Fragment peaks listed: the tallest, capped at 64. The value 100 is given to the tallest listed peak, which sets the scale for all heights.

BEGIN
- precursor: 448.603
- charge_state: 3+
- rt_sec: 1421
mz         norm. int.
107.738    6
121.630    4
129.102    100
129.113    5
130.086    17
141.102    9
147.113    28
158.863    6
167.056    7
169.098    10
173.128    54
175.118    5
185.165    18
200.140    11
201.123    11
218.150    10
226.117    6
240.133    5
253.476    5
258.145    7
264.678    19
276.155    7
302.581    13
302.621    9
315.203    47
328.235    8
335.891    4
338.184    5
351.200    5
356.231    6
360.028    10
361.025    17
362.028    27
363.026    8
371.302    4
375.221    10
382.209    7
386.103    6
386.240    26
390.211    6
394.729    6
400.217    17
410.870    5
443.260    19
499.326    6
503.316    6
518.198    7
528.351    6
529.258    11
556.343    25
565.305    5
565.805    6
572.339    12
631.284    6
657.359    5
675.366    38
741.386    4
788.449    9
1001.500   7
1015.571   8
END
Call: SLKNILGDKVEK
Confidence: almost certain
Could also be: none found
Monoisotopic mass: 1342.7820 Da
Explained intensity: 51%
Bond coverage: 9 of 11
Protein match: Histidine kinase/HSP90-like ATPase domain-containing protein (ASPBRDRAFT_131464, A0A1L9UCE4)
Residues: 547-558
Taxon: Aspergillus brasiliensis
Measured neutral mass: 1342.787 Da
Order not shown by the fragments: S1-L2, G7-D8
Peaks accounted for:
ion	m/z
y1	147.113
y2	276.155
y3	375.221
y4	503.316
y6	675.366
y6^2	338.184
y7	788.449
y7^2	394.729
y9	1015.571
y10^2	572.339
b2	201.123
b4	443.260
b5	556.343
y1-18	129.102
y1-17	130.086
y2-18	258.145
y6-18	657.359
a2	173.128
a5	528.351
internal LKN	356.231
internal GDKV	400.217
Likely interfering peptide: VIKDC[+57.0215]GGLIAPAK [z=3] - y2 218.150, y3 315.203, y4 386.240, y5 499.326, y10 1001.500

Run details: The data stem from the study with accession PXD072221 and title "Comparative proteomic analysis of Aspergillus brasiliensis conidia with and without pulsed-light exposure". The sample was taken from Aspergillus brasiliensis CBS 101740. The digestion used trypsin. Source instrument: Q Exactive HF.